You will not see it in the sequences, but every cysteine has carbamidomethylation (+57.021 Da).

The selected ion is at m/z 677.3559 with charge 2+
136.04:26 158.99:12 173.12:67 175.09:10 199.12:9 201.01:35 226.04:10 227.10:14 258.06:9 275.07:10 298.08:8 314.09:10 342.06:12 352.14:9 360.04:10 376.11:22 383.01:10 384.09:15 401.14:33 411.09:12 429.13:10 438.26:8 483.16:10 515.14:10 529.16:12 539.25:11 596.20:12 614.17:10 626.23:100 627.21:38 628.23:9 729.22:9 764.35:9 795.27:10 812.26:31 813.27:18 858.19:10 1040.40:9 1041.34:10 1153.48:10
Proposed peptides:
* SLLDLWSYTQK (confidence 99%)
Modifications: none
Chemical formula: C63H96N14O19
Theoretical neutral mass: 1352.6976 Da
Intensity explained: 69%
Backbone bonds with an ion: 8 of 10
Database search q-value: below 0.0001
Protein's organism: Trichodesmium erythraeum
Neutral mass: 1352.697 Da
Order not shown by the fragments: S1-L2, Q10-K11
Annotation:
136.04 26 Imm-Y
158.99 12 Imm-W
173.12 67 a2
175.09 10 none
199.12 9 none
201.01 35 b2
226.04 10 none
227.10 14 none
258.06 9 y2-17
275.07 10 y2
298.08 8 none
314.09 10 b3
342.06 12 none
352.14 9 none
360.04 10 none
376.11 22 y3
383.01 10 none
384.09 15 none
401.14 33 a4
411.09 12 b4-18
429.13 10 b4
438.26 8 none
483.16 10 none
515.14 10 none
529.16 12 none
539.25 11 y4
596.20 12 none
614.17 10 none
626.23 100 y5
627.21 38 y5 isotope
628.23 9 none
729.22 9 none
764.35 9 none
795.27 10 y6-17
812.26 31 y6
813.27 18 y6 isotope
858.19 10 none
1040.40 9 y8
1041.34 10 none
1153.48 10 y9

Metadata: Origin (species): Trichodesmium erythraeum IMS101. Sample conditions: strain: IMS101. The protein sample was treated with trypsin for digestion. The spectra were recorded on Orbitrap Fusion. Fragment m/z values are accurate only to about 0.5.